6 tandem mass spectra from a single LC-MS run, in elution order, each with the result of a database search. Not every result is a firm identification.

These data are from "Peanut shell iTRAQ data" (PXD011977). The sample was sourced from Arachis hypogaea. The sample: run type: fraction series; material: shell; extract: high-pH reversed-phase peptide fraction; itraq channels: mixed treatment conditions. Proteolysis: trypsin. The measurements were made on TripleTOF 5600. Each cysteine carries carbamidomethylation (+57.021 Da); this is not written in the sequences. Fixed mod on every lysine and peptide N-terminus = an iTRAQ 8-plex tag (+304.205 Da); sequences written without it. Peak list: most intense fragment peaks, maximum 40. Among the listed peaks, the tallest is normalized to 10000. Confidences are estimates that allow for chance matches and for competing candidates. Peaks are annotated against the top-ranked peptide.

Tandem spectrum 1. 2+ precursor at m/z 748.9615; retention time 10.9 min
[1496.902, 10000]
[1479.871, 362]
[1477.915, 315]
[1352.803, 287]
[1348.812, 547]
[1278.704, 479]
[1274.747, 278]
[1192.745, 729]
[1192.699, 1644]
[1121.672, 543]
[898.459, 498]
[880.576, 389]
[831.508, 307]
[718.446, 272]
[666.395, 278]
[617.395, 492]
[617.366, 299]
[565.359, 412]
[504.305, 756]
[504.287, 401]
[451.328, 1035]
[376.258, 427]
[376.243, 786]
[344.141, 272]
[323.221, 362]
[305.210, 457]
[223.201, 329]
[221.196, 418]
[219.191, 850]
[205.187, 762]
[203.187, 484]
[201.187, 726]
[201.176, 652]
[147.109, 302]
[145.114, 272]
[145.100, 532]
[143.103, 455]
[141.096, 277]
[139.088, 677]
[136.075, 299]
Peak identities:
376.243,b1
504.305,b2
1121.672,y7
617.395,b3
305.210,cleaved tag
565.359,y2
831.508,b5
666.395,y3
718.446,b4
Rank 1: AQITLTNK
Est. probability: 80%
Next best: none of these (20%)

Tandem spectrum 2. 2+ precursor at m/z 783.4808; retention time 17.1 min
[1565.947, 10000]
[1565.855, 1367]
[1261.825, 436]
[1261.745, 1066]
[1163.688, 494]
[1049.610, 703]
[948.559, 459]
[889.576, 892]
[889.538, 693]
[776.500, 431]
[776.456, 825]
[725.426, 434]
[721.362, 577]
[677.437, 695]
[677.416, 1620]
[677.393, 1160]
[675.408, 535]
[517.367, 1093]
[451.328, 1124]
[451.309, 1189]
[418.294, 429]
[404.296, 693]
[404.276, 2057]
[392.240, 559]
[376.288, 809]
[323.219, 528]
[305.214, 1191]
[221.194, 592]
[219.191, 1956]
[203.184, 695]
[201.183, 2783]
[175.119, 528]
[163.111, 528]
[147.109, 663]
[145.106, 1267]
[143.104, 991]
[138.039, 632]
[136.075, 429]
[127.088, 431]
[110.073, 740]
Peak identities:
404.276,b1
677.416,y3
305.214,cleaved tag
451.309,y1
517.367,b2
889.576,b6
376.288,a1
1049.610,y7
948.559,y6
Rank 1: VITSAIPEK
Est. probability: 70%
Next best: none of these (30%)

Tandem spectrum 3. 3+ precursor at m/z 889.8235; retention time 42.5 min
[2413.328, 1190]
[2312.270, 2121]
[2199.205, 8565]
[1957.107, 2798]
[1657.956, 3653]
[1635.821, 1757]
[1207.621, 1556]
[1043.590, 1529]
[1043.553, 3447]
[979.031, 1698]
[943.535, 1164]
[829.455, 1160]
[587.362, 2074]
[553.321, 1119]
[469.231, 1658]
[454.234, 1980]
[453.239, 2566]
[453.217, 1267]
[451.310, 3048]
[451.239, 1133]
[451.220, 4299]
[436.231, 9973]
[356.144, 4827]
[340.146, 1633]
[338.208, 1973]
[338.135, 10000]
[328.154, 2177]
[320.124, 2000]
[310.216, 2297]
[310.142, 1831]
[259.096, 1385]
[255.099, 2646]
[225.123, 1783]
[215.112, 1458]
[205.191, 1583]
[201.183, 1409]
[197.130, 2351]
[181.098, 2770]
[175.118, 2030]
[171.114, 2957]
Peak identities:
1043.553,b15 2+
451.310,y1
979.031,y13 2+
943.535,y12 2+
Rank 1: ASTM[Oxidation]ASKYTGGSATFMK
Est. probability: 35%
Next best: SHSYAIPASTRSFLRGSLSVAR (20%); none of these (45%)
Another sequence also explains some of the peaks.

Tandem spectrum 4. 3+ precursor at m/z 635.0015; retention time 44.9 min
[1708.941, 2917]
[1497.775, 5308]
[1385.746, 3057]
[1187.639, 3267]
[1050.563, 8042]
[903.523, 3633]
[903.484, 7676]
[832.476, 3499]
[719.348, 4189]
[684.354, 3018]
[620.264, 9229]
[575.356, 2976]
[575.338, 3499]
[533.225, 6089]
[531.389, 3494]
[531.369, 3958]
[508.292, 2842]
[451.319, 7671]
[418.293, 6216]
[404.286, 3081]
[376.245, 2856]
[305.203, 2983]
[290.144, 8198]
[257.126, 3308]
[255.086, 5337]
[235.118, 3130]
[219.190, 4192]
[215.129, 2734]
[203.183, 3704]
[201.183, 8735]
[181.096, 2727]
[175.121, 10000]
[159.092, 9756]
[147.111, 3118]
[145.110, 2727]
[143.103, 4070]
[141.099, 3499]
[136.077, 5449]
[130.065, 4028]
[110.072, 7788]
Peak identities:
451.319,y1
305.203,y3 2+
Rank 1: GTGRMSQAGGSASK
Est. probability: 25%
Next best: HSSHQRSENITFR (5%); none of these (70%)
Another sequence also explains some of the peaks.

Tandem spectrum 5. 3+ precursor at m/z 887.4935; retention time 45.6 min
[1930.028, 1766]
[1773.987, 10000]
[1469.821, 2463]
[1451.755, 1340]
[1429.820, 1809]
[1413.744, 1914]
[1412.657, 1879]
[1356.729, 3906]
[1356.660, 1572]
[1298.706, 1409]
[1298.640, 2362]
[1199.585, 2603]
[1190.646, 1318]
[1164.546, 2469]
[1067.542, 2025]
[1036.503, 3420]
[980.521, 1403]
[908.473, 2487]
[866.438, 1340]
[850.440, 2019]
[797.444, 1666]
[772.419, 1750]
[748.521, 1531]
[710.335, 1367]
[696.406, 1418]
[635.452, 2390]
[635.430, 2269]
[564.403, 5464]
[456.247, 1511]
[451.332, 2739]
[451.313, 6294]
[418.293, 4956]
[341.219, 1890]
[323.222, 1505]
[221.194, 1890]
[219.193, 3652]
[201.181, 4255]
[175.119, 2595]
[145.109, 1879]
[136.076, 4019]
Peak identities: none made
Rank 1: unidentified

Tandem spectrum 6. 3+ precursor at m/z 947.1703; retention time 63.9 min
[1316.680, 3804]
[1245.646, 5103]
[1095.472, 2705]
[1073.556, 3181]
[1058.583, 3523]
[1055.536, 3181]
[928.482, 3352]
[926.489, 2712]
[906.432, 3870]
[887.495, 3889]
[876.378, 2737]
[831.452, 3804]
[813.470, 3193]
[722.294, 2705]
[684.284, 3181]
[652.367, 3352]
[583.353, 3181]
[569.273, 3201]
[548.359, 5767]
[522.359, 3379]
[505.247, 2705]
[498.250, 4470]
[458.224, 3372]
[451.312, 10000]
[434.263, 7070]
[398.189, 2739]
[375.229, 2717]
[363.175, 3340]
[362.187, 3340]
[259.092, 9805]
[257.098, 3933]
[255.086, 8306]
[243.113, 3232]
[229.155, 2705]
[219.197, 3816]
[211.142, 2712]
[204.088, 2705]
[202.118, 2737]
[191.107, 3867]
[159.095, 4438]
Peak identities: none made
Rank 1: no confident match